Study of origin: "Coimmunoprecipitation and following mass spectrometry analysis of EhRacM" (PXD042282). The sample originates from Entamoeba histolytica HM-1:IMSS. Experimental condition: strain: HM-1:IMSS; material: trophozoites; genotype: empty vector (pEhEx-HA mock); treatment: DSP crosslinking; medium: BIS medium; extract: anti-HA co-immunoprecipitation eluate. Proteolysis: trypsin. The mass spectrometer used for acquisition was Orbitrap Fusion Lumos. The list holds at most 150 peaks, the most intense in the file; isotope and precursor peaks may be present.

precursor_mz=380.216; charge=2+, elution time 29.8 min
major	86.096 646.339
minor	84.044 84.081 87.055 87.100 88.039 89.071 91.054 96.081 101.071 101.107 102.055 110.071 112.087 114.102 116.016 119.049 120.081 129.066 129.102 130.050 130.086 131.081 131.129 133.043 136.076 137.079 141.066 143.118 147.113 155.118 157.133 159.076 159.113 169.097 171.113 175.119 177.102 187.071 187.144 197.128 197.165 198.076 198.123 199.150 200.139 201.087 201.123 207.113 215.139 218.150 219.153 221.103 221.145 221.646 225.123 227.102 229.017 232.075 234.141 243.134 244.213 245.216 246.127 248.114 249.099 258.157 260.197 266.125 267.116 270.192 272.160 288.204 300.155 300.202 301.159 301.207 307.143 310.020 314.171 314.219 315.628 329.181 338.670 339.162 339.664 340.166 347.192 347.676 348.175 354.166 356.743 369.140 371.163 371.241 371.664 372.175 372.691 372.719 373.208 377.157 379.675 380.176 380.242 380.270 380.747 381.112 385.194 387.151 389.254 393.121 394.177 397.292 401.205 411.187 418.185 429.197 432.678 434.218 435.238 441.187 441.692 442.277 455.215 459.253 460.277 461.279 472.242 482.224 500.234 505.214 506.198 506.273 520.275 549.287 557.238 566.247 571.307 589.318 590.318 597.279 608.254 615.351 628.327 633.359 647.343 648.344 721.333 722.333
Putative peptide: IGELEAK [0.99]
PTMs: none
Chemical formula: C33H58N8O12
Monoisotopic mass: 758.4174 Da
Backbone bonds with an ion: 6 of 6
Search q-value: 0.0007
Protein match: Myosin heavy chain (EHI_110180, C4LU72)
Protein's organism: Entamoeba histolytica
Order taken from the database: none
Labelled peaks: 84.044 [imm. E-H2O]; 84.081 [imm. K-NH3]; 86.096 [imm. L/I]; 87.100 [imm. L/I 13C]; 101.107 [imm. K]; 102.055 [imm. E]; 129.102 [y1-H2O+]; 130.086 [y1-NH3+]; 143.118 [a2+]; 147.113 [y1+]; 159.076 [GE-CO internal]; 171.113 [b2+]; 187.071 [GE internal]; 200.139 [y2-H2O+]; 201.087 [EA internal]; 201.123 [y2-NH3+]; 215.139 [EL-CO internal]; 218.150 [y2+]; 219.153 [y2+ 13C]; 225.123 [EL-H2O internal]; 243.134 [EL internal]; 272.160 [a3+]; 300.155 [b3+]; 301.159 [b3+ 13C]; 314.171 [LEA internal]; 329.181 [y3-H2O+]; 347.192 [y3+]; 354.166 [ELE-H2O internal]; 372.175 [ELE internal]; 429.197 [GELE internal]; 460.277 [y4+]; 461.279 [y4+ 13C]; 571.307 [y5-H2O+]; 589.318 [y5+]; 590.318 [y5+ 13C]; 628.327 [y6-H2O+]; 646.339 [y6+]; 647.343 [y6+ 13C]; 648.344 [y6+ 13C2]